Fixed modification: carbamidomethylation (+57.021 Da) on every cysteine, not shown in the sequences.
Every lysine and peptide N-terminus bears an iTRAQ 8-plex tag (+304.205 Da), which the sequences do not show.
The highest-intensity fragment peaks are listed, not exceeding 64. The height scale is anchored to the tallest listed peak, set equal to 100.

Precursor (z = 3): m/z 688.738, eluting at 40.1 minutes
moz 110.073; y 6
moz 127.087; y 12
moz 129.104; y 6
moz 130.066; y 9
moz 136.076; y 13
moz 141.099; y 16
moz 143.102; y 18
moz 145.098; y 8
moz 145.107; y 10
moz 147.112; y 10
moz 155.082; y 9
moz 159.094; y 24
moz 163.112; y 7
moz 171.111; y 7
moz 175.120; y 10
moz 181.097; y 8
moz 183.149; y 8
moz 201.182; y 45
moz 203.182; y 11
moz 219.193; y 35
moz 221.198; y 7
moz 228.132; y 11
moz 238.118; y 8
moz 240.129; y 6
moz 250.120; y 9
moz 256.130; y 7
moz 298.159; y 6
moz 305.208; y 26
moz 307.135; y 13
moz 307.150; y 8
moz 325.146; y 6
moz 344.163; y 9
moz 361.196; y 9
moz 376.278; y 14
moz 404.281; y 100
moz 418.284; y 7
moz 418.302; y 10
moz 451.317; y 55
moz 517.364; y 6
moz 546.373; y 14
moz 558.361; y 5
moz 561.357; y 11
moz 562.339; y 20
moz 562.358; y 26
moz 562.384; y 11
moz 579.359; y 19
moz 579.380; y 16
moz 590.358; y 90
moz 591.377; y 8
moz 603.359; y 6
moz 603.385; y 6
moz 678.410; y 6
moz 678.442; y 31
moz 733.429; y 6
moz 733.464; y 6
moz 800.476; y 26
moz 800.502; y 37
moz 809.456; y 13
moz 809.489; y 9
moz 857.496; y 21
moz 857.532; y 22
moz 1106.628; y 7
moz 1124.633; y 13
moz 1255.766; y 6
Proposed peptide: VWPIGPTSLMVQK
ID confidence: 99%
Other candidates: -
Mods: only the fixed ones
Chemical formula: C82[13C]14H158N22[15N]2O23S
Share of listed intensity explained: 46%
Cleavages seen: 8 of 12
Observed mass: 2063.192 Da
Order not shown by the fragments: P3-I4, P6-L9
Labelled peaks:
| m/z | ion |
|---|---|
| 451.317 | y1+ |
| 579.380 | y2+ |
| 678.442 | y3+ |
| 809.489 | y4+ |
| 404.281 | b1+ |
| 590.358 | b2+ |
| 800.502 | b4+ |
| 857.532 | b5+ |
| 1124.633 | b8-H2O+ |
| 562.358 | a2+ |
| 127.087 | internal GP-CO |
| 155.082 | internal GP |
| 228.132 | internal VQ |
| 238.118 | internal GPT-H2O |
| 256.130 | internal GPT |
| 159.094 | imm W |

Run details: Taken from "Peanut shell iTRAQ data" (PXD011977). Sample organism: Arachis hypogaea. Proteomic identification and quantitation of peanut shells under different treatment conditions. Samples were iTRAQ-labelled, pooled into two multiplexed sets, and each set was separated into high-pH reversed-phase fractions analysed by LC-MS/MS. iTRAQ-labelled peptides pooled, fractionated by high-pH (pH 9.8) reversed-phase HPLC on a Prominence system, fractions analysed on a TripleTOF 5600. Sample conditions: run type: fraction series; material: shell; extract: high-pH reversed-phase peptide fraction; itraq channels: mixed treatment conditions. The proteins underwent trypsin digestion. Spectrometer: TripleTOF 5600.